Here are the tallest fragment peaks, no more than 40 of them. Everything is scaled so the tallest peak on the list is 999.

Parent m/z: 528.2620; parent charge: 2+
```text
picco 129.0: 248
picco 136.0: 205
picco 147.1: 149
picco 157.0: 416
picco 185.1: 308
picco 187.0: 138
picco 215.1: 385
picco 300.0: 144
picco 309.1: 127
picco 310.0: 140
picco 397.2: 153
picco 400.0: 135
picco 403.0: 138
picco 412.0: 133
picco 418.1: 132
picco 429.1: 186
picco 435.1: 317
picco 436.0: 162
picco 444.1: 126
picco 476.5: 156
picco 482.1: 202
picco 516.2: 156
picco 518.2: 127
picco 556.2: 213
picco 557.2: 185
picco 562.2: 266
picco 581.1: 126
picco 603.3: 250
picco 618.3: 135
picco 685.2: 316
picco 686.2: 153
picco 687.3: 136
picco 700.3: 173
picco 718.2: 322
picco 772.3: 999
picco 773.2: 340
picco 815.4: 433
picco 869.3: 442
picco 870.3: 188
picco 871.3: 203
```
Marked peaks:
ion	m/z
y4	556.2
y5	685.2
y6	772.3
y7	869.3
y7²⁺	435.1
b2	187.0
y1-H2O	157.0
b5-H2O	482.1
immonium Y	136.0
y5 13C	686.2
y6 13C	773.2
y7 13C	870.3
Rank 1: VSPSEAYFR 95%
PTMs: none
Chemical formula: C48H70N12O15
Calculated mass: 1054.5084 Da
Bond coverage: 4 of 8
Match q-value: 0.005
From protein: Na-Ca exchanger/integrin-beta4 (Tery_4754, Q10VL5)
Protein positions: 1287-1295
Observed mass: 1054.509 Da
Stretches of unproven order: V1-S2, A6-R9

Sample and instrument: The sample material stems from Trichodesmium erythraeum IMS101. Sample conditions: strain: IMS101. Protease used: trypsin. Note that the instrument was Orbitrap Fusion. Fragment m/z values are accurate only to about 0.5.